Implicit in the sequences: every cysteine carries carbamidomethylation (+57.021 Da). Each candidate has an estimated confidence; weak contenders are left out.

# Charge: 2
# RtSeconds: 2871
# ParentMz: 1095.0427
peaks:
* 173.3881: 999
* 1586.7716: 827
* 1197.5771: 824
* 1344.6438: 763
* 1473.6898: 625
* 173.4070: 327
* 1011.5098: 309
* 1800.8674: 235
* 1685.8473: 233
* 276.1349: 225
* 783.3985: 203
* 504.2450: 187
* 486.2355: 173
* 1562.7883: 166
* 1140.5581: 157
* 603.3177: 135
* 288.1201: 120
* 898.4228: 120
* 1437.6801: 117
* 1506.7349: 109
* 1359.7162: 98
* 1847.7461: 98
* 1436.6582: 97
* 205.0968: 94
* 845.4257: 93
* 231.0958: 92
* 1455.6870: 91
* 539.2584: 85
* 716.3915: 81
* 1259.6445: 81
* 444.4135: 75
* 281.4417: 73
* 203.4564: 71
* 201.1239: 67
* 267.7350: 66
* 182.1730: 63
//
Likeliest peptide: FGALDVLEFGELDRPELGPD - almost certain, 99%
Calculated mass: 2188.0688 Da
Intensity explained: 69%
Backbone bonds with an ion: 15 of 19
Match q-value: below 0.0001
Organism: Ferrimicrobium acidiphilum
Neutral mass: 2188.071 Da
Termini: one end was not made by the enzyme
Residues whose order the peaks leave open: F1-G2, P15-L17, P19-D20
Fragment assignments: 205.0968 b2 | 231.0958 y2 | 276.1349 b3 | 288.1201 y3 | 486.2355 b5-H2O | 504.2450 b5 | 603.3177 b6 | 716.3915 b7 | 783.3985 y7 | 898.4228 y8 | 1011.5098 y9 | 1140.5581 y10 | 1197.5771 y11 | 1344.6438 y12 | 1455.6870 y13-H2O | 1473.6898 y13 | 1562.7883 b14 | 1586.7716 y14 | 1685.8473 y15 | 1800.8674 y16

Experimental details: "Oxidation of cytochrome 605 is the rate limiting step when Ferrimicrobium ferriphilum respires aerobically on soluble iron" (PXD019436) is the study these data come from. organism=Ferrimicrobium acidiphilum DSM 19497. The enzyme used for digestion was trypsin. Fragmentation was carried out by HCD, with Orbitrap Fusion as the instrument.